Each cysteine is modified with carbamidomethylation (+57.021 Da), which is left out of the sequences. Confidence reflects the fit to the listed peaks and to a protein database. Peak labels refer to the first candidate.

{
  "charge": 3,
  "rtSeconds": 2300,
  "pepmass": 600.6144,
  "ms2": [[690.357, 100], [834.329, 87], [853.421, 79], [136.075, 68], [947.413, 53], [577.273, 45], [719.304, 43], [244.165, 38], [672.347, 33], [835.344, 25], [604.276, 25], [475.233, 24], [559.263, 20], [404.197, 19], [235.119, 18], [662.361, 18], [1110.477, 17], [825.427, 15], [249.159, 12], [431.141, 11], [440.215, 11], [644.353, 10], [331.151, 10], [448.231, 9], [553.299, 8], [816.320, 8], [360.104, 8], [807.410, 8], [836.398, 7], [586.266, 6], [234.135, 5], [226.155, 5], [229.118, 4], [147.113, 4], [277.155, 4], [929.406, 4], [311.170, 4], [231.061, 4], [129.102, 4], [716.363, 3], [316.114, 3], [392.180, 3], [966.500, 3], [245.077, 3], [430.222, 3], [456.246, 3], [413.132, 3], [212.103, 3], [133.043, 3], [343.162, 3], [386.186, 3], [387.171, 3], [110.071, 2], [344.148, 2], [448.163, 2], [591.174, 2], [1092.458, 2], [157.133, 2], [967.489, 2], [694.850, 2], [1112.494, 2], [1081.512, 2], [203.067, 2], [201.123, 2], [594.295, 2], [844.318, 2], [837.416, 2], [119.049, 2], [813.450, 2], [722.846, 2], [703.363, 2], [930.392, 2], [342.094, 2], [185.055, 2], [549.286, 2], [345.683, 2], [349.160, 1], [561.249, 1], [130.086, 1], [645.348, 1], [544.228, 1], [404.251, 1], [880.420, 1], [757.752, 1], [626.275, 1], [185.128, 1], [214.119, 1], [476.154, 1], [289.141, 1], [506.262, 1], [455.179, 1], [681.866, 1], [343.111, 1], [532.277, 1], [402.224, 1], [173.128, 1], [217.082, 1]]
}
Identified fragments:
- 690.36: b(6)
- 834.33: y(7)
- 853.42: b(7)
- 136.08: immonium Y
- 947.41: y(8)
- 577.27: b(5)
- 719.30: y(6)
- 244.17: y(2)
- 672.35: b(6)-H2O
- 604.28: y(5)
- 475.23: y(4)
- 559.26: b(5)-H2O
- 404.20: y(3)
- 235.12: b(2)
- 662.36: a(6)
- 1110.48: y(9)
- 825.43: a(7)
- 249.16: internal IY-CO
- 431.14: internal DDEA
- 440.22: internal PNVE
- 331.15: b(3)-H2O
- 448.23: b(4)
- 553.30: internal PNVEI
- 816.32: y(7)-H2O
- 360.10: internal DDE
- 836.40: b(7)-NH3
- 586.27: y(5)-H2O
- 226.16: y(2)-H2O
- 229.12: internal VE
- 147.11: y(1)
- 277.16: internal IY
- 929.41: y(8)-H2O
- 311.17: internal PNV
- 231.06: internal DD
- 129.10: y(1)-H2O
- 716.36: internal PNVEIY
- 316.11: internal DEA
- 392.18: internal YLD
- 966.50: b(8)
- 245.08: internal DE
- 430.22: b(4)-H2O
- 456.25: internal NVEI
- 212.10: internal PN
- 133.04: immonium C(cam)
- 343.16: internal NVE
- 386.19: y(3)-H2O
- 387.17: y(3)-NH3
- 110.07: immonium H
- 344.15: internal LDD
- 1092.46: y(9)-H2O
- 203.07: internal DD-CO
- 201.12: internal VE-CO
- 930.39: y(8)-NH3
- 342.09: internal DDE-H2O
- 345.68: b(6)^2+
- 349.16: b(3)
- 130.09: y(1)-NH3
- 214.12: internal NV
- 289.14: b(5)^2+
- 217.08: internal DE-CO
Top hit: HPNVEIYLDDEACPK
How sure: secure
Molecular formula: C78H118N20O27S; Calculated mass: 1798.8196 Da; Precursor mass error: +1.0 ppm; Backbone bonds with an ion: 13 of 14; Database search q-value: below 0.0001; Species: Staphylococcus aureus; Measured neutral mass: 1798.821 Da; Stretches of unproven order: H1-P2

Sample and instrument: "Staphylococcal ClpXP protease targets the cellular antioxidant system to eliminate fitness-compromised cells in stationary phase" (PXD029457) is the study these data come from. The sample analysed here came from Staphylococcus aureus. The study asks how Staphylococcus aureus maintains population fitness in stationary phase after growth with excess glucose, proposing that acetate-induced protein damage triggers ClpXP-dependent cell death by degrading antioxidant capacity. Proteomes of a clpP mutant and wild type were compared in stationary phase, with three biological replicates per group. Peptides were produced with trypsin as the protease. What were the spectra measured on? Orbitrap Fusion Lumos.